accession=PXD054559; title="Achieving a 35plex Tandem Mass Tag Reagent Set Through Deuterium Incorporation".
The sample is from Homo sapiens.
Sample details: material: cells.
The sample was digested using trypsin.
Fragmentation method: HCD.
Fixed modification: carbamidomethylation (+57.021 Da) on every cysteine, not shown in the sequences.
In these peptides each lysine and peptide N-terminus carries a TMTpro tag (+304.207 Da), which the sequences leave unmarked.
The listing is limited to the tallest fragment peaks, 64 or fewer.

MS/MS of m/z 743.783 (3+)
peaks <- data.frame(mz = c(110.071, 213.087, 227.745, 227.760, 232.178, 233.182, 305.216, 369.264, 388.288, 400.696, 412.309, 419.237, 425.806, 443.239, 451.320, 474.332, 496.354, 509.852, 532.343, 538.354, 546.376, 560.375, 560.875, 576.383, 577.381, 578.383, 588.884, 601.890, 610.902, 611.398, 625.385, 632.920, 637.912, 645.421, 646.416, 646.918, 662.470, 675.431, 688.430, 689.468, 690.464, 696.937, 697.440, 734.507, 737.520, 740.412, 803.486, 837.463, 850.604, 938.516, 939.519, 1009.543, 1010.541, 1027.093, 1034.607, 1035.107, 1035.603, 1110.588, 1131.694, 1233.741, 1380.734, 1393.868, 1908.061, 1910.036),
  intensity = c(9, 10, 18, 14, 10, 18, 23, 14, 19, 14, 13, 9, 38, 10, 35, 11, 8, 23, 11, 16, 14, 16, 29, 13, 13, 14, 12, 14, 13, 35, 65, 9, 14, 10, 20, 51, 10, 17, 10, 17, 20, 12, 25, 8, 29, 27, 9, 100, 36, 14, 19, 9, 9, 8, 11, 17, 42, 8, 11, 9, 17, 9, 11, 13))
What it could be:
#1 KLPATTATPDSSK (near certain, 99%)
Matched intensity: 46%; Cleavages seen: 12 of 12; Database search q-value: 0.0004
Fragment matches: {"int PD": 213.09, "cleaved tag": 305.22, "b1 2+": 369.26, "y5 2+": 419.24, "b2 2+": 425.81, "y1": 451.32, "b3 2+": 474.33, "b4 2+": 509.85, "y2": 538.35, "b5 2+": 560.38, "b6-H2O 2+": 601.89, "b6 2+": 610.90, "y3": 625.39, "b7 2+": 646.42, "b8-NH3 2+": 688.43, "b8 2+": 696.94, "b1": 737.52, "y4": 740.41, "y5": 837.46, "b2": 850.60, "y6": 938.52, "y7": 1009.54, "y7 13C": 1010.54}